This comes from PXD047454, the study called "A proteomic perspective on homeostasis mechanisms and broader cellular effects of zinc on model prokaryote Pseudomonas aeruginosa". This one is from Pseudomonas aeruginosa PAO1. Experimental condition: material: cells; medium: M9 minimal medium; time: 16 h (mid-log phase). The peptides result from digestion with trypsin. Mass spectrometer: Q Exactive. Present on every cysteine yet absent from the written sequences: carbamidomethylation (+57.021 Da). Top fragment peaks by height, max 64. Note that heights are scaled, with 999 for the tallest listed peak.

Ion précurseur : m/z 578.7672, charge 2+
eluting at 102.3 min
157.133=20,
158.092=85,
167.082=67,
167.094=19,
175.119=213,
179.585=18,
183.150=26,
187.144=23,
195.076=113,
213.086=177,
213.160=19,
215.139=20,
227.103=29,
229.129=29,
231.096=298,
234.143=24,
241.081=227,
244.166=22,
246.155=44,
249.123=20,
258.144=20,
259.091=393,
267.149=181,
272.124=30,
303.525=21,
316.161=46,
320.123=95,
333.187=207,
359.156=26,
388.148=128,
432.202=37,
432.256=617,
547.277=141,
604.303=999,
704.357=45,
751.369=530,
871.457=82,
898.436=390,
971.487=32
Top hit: EEFFGDVSAR, probability 99%
Molecular formula: C51H73N13O18 | Calculated mass: 1155.5197 Da | Explained intensity: 82% | Bond coverage: 8 of 9 | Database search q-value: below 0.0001 | Observed mass: 1155.520 Da
Explained peaks:
m/z 158.09: y1-NH3
m/z 175.12: y1
m/z 229.13: y2-NH3
m/z 231.10: a2
m/z 241.08: b2-H2O
m/z 246.16: y2
m/z 258.14: int(VSA)
m/z 259.09: b2
m/z 272.12: int(GDV)
m/z 316.16: y3-NH3
m/z 320.12: int(FGD)
m/z 333.19: y3
m/z 359.16: int(GDVS)
m/z 388.15: b3-H2O
m/z 432.26: y4
m/z 547.28: y5
m/z 604.30: y6
m/z 751.37: y7
m/z 898.44: y8